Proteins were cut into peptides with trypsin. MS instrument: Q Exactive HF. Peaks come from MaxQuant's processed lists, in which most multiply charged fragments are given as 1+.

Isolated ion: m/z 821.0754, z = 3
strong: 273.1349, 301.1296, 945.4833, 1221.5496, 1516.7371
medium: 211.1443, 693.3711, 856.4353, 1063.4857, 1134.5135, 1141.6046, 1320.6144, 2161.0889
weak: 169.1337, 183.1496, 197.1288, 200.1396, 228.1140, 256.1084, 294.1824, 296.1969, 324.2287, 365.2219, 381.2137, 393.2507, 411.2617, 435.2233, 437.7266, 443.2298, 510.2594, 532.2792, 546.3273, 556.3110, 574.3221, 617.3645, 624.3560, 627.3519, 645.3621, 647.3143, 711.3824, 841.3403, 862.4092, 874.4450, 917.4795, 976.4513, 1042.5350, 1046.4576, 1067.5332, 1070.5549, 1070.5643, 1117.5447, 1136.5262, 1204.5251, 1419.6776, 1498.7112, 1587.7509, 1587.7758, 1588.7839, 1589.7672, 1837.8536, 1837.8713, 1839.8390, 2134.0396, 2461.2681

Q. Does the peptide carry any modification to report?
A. None to report.

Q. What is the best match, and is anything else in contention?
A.
* HYPLISYAPVVSASNSQHESFK 99%

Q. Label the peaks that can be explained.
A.
y14: 1516.7371
b2: 301.1296
a2: 273.1349
b8: 945.4833
y11: 1221.5496
y12: 1320.6144
y9: 1063.4857
y20: 2161.0889
b6-H2O: 693.3711
y10: 1134.5135
b10: 1141.6046
PL internal: 211.1443
b7-H2O: 856.4353
PLISYA internal: 645.3621
PV internal: 197.1288
b6: 711.3824
y5: 647.3143
PV-CO internal: 169.1337
b7: 874.4450
y8: 976.4513
PLI internal: 324.2287
y7: 862.4092
PL-CO internal: 183.1496
y4: 510.2594
y3: 381.2137
b5: 624.3560
b9: 1042.5350
PVV internal: 296.1969
PLIS internal: 411.2617
y11-NH3: 1204.5251
PLISY internal: 574.3221
y17: 1837.8713
y15: 1587.7758
y13: 1419.6776
b7++: 437.7266
y9-NH3: 1046.4576
y2: 294.1824
ISYA internal: 435.2233

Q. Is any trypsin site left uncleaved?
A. No missed cleavages.